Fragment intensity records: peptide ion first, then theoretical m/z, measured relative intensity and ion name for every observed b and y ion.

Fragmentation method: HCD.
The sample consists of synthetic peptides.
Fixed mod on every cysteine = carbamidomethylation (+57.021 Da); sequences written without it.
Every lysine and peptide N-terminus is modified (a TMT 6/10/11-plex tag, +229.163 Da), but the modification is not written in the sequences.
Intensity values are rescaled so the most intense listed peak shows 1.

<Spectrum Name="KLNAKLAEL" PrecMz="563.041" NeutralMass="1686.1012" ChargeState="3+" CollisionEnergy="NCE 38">
<mz_values>132.10 261.14 294.22 332.18 350.76 407.78 587.43 621.93 678.47 713.99 778.51 802.52 814.56 873.56 885.59 987.60 1100.69</mz_values>
<intensity_values>0.192 0.077 1.000 0.038 0.654 1.000 0.269 0.385 0.154 0.154 0.115 0.192 0.077 0.192 0.038 0.192 0.192</intensity_values>
<ann>"y1" "y2" "b1++" "y3" "b2++" "b3++" "b1" "b5++" "b6++" "b7++" "b8++" "y5" "b3" "y6" "b4" "y7" "y8"</ann>
</Spectrum>

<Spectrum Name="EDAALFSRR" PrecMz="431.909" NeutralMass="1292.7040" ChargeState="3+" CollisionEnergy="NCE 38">
<mz_values>166.11 175.12 209.63 283.16 331.22 339.71 359.21 375.22 410.74 418.25 468.26 474.24 545.28 560.30 565.32 616.31 678.40 729.40 749.44 876.47 935.51 963.50</mz_values>
<intensity_values>0.020 0.780 0.050 0.140 0.070 0.130 0.170 0.080 0.730 0.140 0.170 1.000 0.940 0.080 0.170 0.860 0.040 0.150 0.020 0.020 0.010 0.010</intensity_values>
<ann>"y2++" "y1" "y3++" "y4++" "y2" "y5++" "b1" "y6++" "y7++" "y3" "y8++" "b2" "b3" "b8++" "y4" "b4" "y5" "b5" "y6" "b6" "y8" "b7"</ann>
</Spectrum>

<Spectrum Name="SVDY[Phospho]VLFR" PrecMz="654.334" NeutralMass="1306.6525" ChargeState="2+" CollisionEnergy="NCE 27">
<mz_values>175.12 317.20 322.19 416.27 435.27 531.30 534.34 774.33 777.37 873.40 892.40 986.48 991.46 1133.55</mz_values>
<intensity_values>1.000 0.230 0.450 0.170 0.100 0.930 0.060 0.160 0.520 0.380 0.110 0.450 0.100 0.260</intensity_values>
<ann>"y1" "b1" "y2" "b2" "y3" "b3" "y4" "b4" "y5" "b5" "y6" "b6" "y7" "b7"</ann>
</Spectrum>

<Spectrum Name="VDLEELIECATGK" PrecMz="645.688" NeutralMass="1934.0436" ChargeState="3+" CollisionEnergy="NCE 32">
<mz_values>267.68 376.28 383.21 433.30 444.27 447.73 534.34 557.35 605.38 686.39 765.41 815.43 894.46 928.52 1007.54 1041.60 1170.65 1330.68</mz_values>
<intensity_values>0.030 0.190 0.050 0.660 0.030 0.020 0.690 0.050 0.330 0.130 0.290 0.780 0.230 1.000 0.030 0.300 0.240 0.030</intensity_values>
<ann>"y3++" "y1" "y5++" "y2" "b2" "y6++" "y3" "b3" "y4" "b4" "y5" "b5" "y6" "b6" "y7" "b7" "b8" "b9"</ann>
</Spectrum>

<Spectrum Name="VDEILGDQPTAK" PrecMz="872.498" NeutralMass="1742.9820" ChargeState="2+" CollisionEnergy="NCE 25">
<mz_values>329.24 376.28 444.27 447.31 573.31 645.41 686.39 773.47 799.48 856.50 888.50 945.52 971.52 1058.60 1099.58 1171.69 1297.68 1300.73 1368.72 1415.76</mz_values>
<intensity_values>0.150 0.250 0.320 0.050 0.150 0.360 0.270 0.800 0.380 0.110 0.080 0.360 1.000 0.300 0.330 0.130 0.060 0.210 0.130 0.100</intensity_values>
<ann>"b1" "y1" "b2" "y2" "b3" "y4" "b4" "y5" "b5" "b6" "y6" "y7" "b7" "y8" "b8" "y9" "b10" "y10" "b11" "y11"</ann>
</Spectrum>

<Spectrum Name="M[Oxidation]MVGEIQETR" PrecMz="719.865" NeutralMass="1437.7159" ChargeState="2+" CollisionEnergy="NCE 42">
<mz_values>175.12 276.17 377.21 405.21 508.25 533.27 607.31 646.35 664.34 775.39 793.38 832.42 931.48 1062.52</mz_values>
<intensity_values>0.630 1.000 0.130 0.060 0.050 0.100 0.040 0.290 0.030 0.040 0.120 0.190 0.120 0.160</intensity_values>
<ann>"y1" "y2" "b1" "y3" "b2" "y4" "b3" "y5" "b4" "y6" "b5" "y7" "y8" "y9"</ann>
</Spectrum>

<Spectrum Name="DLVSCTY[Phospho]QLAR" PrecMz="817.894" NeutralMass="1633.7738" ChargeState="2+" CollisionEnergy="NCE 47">
<mz_values>175.12 246.16 345.20 359.24 458.28 487.30 557.35 644.38 804.41 905.46 1078.44</mz_values>
<intensity_values>0.590 0.130 1.000 0.070 0.510 0.040 0.370 0.160 0.080 0.070 0.030</intensity_values>
<ann>"y1" "y2" "b1" "y3" "b2" "y4" "b3" "b4" "b5" "b6" "y8"</ann>
</Spectrum>

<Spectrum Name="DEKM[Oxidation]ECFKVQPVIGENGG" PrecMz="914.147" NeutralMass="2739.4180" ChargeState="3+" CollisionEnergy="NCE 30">
<mz_values>133.06 247.10 345.20 376.15 416.25 433.17 474.24 546.25 554.29 634.31 742.37 831.50 886.47 936.00 1000.03 1048.56 1098.09 1154.64 1247.67</mz_values>
<intensity_values>0.188 0.625 0.594 0.062 0.125 0.219 0.219 0.312 0.062 0.094 0.500 0.125 0.563 0.500 1.000 0.125 0.500 0.156 0.094</intensity_values>
<ann>"y2" "y3" "b1" "y4" "b3++" "y5" "b2" "y6" "b5++" "b6++" "y8" "b3" "b8++" "b9++" "b10++" "b11++" "b12++" "b13++" "b15++"</ann>
</Spectrum>

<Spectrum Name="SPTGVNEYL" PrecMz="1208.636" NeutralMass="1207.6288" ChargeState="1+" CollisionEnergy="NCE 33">
<mz_values>295.17 317.20 414.26 515.30 538.25 572.32 671.39 785.44 795.39 892.44 914.48 1077.54</mz_values>
<intensity_values>0.040 1.000 0.030 0.360 0.030 0.670 0.720 0.540 0.010 0.440 0.830 0.390</intensity_values>
<ann>"y2" "b1" "b2" "b3" "y4" "b4" "b5" "b6" "y7" "y8" "b7" "b8"</ann>
</Spectrum>